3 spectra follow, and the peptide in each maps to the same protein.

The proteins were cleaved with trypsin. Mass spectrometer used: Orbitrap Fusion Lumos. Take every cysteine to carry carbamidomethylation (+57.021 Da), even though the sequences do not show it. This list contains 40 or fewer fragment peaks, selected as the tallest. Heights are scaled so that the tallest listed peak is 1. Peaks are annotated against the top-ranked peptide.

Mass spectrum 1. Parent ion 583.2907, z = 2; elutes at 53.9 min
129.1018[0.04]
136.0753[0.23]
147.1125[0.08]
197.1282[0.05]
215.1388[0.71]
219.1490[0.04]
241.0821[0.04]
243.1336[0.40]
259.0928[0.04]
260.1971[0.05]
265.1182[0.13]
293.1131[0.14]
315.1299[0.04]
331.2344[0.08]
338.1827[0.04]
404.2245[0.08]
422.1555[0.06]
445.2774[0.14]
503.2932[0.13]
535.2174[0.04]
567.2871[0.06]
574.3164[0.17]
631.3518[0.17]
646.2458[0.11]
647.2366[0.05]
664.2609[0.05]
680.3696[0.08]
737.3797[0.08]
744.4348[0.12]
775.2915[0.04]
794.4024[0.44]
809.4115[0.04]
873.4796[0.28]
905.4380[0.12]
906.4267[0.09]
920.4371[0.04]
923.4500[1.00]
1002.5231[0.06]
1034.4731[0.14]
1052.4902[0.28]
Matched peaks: 147.11 -> y1 | 260.20 -> y2 | 331.23 -> y3 | 445.28 -> y4 | 574.32 -> y5 | 737.38 -> y6 | 794.40 -> y7 | 923.45 -> y8 | 1052.49 -> y9 | 243.13 -> b2 | 129.10 -> y1-H2O | 905.44 -> y8-H2O | 906.43 -> y8-NH3 | 1034.47 -> y9-H2O | 215.14 -> a2 | 241.08 -> int(EE-H2O) | 259.09 -> int(EE) | 265.12 -> int(YE-CO) | 293.11 -> int(YE) | 315.13 -> int(ENA) | 136.08 -> Y immonium
Candidate sequences: {"LEEGYENALK": 0.99}

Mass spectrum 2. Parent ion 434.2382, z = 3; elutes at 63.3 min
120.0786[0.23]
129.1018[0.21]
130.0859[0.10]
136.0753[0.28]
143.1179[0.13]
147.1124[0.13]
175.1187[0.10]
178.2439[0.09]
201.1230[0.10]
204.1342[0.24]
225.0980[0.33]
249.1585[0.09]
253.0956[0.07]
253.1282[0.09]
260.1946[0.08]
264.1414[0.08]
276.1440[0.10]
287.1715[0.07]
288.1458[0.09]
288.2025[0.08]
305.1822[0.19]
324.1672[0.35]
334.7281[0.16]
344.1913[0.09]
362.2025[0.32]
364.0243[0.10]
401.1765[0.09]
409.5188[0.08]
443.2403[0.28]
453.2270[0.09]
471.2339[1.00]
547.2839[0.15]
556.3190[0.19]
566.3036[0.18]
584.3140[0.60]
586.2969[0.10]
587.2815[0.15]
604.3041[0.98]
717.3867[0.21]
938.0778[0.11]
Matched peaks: 147.11 -> y1 | 204.13 -> y2 | 305.18 -> y3 | 362.20 -> y4 | 547.28 -> y6 | 604.30 -> y7 | 717.39 -> y8 | 225.10 -> b2 | 324.17 -> b3 | 471.23 -> b4 | 584.31 -> b5 | 129.10 -> y1-H2O | 130.09 -> y1-NH3 | 287.17 -> y3-H2O | 344.19 -> y4-H2O | 586.30 -> y7-H2O | 587.28 -> y7-NH3 | 453.23 -> b4-H2O | 566.30 -> b5-H2O | 443.24 -> a4 | 120.08 -> F immonium
Candidate sequences: {"HSVFIIGNAGTGK": 0.99}

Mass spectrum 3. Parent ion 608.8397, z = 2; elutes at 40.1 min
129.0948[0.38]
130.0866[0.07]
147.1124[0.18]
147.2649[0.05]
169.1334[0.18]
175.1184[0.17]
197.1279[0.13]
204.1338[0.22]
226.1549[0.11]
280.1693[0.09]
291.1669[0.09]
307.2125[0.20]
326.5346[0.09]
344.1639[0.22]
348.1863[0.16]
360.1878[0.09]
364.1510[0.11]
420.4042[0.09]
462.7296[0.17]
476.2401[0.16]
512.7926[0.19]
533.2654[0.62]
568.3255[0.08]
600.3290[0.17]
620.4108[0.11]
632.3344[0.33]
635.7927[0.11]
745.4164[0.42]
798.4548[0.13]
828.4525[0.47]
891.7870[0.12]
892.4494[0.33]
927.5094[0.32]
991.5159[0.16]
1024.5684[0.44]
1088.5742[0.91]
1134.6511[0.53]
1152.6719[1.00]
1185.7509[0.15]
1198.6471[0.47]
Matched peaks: 147.11 -> y1 | 204.13 -> y2 | 291.17 -> y3 | 348.19 -> y4 | 476.24 -> y6 | 533.27 -> y7 | 632.33 -> y8 | 745.42 -> y9 | 892.45 -> y10 | 991.52 -> y11 | 1088.57 -> y12 | 226.15 -> b2 | 798.45 -> b8 | 130.09 -> y1-NH3 | 828.45 -> y10-CH4SO | 307.21 -> b3-H2O | 620.41 -> b6-CH4SO | 600.33 -> prec-NH3^2 | 169.13 -> int(PV-CO) | 197.13 -> int(PV) | 344.16 -> int(PVM[Oxidation])
Candidate sequences: {"KPVM[Oxidation]LVGGAGSGK": 0.99}

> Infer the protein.
Uncharacterized protein (g.22145, A0A1B6GCI3, Cuerna arida).